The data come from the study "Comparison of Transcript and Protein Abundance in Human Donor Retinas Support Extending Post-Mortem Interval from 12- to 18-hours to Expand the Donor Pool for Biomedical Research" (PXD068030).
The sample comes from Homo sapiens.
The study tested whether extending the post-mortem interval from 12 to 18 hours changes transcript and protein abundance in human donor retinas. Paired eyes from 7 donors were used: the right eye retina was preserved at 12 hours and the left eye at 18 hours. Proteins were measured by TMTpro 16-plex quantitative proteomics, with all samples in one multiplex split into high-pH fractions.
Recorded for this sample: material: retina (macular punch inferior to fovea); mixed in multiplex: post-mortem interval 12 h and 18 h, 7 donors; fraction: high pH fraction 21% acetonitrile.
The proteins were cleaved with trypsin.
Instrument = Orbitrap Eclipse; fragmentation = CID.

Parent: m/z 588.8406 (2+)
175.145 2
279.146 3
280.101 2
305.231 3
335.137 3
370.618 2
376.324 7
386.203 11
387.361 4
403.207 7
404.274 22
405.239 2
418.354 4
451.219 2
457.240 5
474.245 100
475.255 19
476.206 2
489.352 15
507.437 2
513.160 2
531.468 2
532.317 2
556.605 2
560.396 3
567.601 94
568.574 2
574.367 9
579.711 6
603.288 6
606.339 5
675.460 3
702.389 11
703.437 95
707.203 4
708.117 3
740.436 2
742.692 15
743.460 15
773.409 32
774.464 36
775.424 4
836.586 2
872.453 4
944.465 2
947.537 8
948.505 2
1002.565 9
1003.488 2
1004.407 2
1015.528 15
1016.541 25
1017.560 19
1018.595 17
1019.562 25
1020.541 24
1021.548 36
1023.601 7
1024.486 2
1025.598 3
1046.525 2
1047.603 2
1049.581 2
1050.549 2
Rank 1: [TMTpro]-VAVEAPMR
Probability: 99%
Mods: a TMTpro tag on the N-terminus | Molecular formula: C45[13C]7H90N12[15N]2O14S | Cleavages seen: 5 of 7 | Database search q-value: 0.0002 | Species: Homo sapiens | Measured neutral mass: 1175.667 Da | Order not fixed by the main ion series: A2-V3, P6-M7
Peak assignments: y3 403.21 | b1 404.27 | y4-NH3 457.24 | y4 474.25 | y4 iso1 475.26 | b3 574.37 | y5 603.29 | b4 703.44 | y7 773.41 | b5 774.46 | b7 1002.57